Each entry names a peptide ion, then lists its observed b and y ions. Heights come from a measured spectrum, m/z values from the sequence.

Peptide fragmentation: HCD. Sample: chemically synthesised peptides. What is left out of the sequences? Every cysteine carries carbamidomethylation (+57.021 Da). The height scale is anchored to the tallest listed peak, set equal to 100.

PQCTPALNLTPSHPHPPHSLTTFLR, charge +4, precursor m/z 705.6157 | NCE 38
175.119	41	y1
226.119	59	b2
288.203	3	y2
386.149	28	b3
487.197	45	b4
487.775	27	y8(2+)
536.301	21	y9(2+)
575.306	9	y15(3+)
584.827	100	y10(2+)
637.367	11	y5
653.357	13	y11(2+)
655.287	48	b6
701.883	15	y12(2+)
750.451	9	y6
768.371	21	b7
813.929	8	y14(2+)
837.483	24	y7
862.455	49	y15(2+)
882.414	29	b8
912.979	9	y16(2+)
969.521	5	y17(2+)
974.542	9	y8
995.498	7	b9
1026.542	5	y18(2+)
1071.595	24	y9
1168.647	92	y10
1305.706	8	y11
1402.759	36	y12

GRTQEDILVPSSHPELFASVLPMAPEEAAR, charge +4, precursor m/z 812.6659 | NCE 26
175.119	7	y1
336.669	9	y6(2+)
372.188	3	y7(2+)
446.236	4	y4
457.241	8	b8(2+)
486.234	75	y9(2+)
506.775	13	b9(2+)
542.776	13	y10(2+)
636.327	2	b17(3+)
672.331	47	y6
713.690	2	y20(3+)
743.368	24	y7
759.389	3	b14(2+)
792.085	7	b22(3+)
823.910	4	b15(2+)
874.409	13	y8
880.452	9	b16(2+)
913.474	10	b8
914.469	8	y17(2+)
953.987	8	b17(2+)
971.461	100	y9
989.505	13	b18(2+)
1012.542	20	b9
1033.021	23	b19(2+)
1082.555	27	b20(2+)
1084.546	9	y10
1139.097	26	b21(2+)

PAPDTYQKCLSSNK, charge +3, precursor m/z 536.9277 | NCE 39
131.081	2	y2(2+)
147.113	45	y1
169.097	100	b2
261.156	42	y2
348.188	32	y3
381.177	11	b4
418.718	5	y7(2+)
435.220	64	y4
482.225	11	b5
482.748	6	y8(2+)
548.304	27	y5
564.279	8	y9(2+)
614.803	23	y10(2+)
645.288	5	b6
672.317	24	y11(2+)
708.334	59	y6
720.843	42	y12(2+)
756.362	13	y13(2+)
773.346	4	b7
836.429	44	y7
964.488	18	y8
1127.551	18	y9
1228.599	8	y10
1343.626	8	y11

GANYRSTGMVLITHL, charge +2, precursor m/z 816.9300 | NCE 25
269.161	100	y2
370.208	99	y3
483.293	33	y4
596.377	12	y5
682.853	9	b13(2+)
751.383	82	b14(2+)
938.415	10	b9
1037.483	28	b10
1150.567	28	b11
1263.651	67	b12
1364.699	71	b13

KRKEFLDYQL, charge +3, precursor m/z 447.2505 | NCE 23
132.102	25	y1
260.160	1	y2
345.208	1	b5(2+)
401.750	4	b6(2+)
459.264	22	b7(2+)
540.795	100	b8(2+)
604.825	99	b9(2+)
802.493	2	b6
917.520	2	b7
1080.584	1	b8

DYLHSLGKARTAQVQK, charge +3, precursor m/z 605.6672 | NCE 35
147.113	64	y1
275.171	17	y2
279.098	69	b2
374.240	6	y3
392.182	8	b3
451.264	2	y8(2+)
515.312	6	y9(2+)
529.241	21	b4
543.823	16	y10(2+)
571.309	6	b10(2+)
616.273	13	b5
643.881	100	y12(2+)
657.352	11	b12(2+)
674.383	3	y6
712.410	89	y13(2+)
721.381	64	b13(2+)
729.357	5	b6
768.952	18	y14(2+)
770.915	26	b14(2+)
834.944	12	b15(2+)
901.521	4	y8
1029.616	2	y9
1086.638	10	y10
1199.722	7	y11
1286.754	6	y12

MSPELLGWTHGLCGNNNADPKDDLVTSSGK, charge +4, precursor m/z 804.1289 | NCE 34
147.113	16	y1
204.134	12	y2
219.080	20	b2
291.166	16	y3
378.198	13	y4
479.246	30	y5
525.277	16	y10(2+)
573.804	100	y11(2+)
578.314	11	y6
691.398	13	y7
723.857	5	y14(2+)
733.675	8	y21(3+)
780.879	5	y15(2+)
806.425	9	y8
829.384	6	y23(3+)
848.391	11	y24(3+)
866.411	9	y17(2+)
886.086	8	y25(3+)
921.452	33	y9
923.780	9	y26(3+)
946.426	13	y18(2+)
966.794	6	y27(3+)
1031.479	16	y20(2+)
1049.547	8	y10
1100.008	7	y21(2+)
1146.600	47	y11
1261.627	11	y12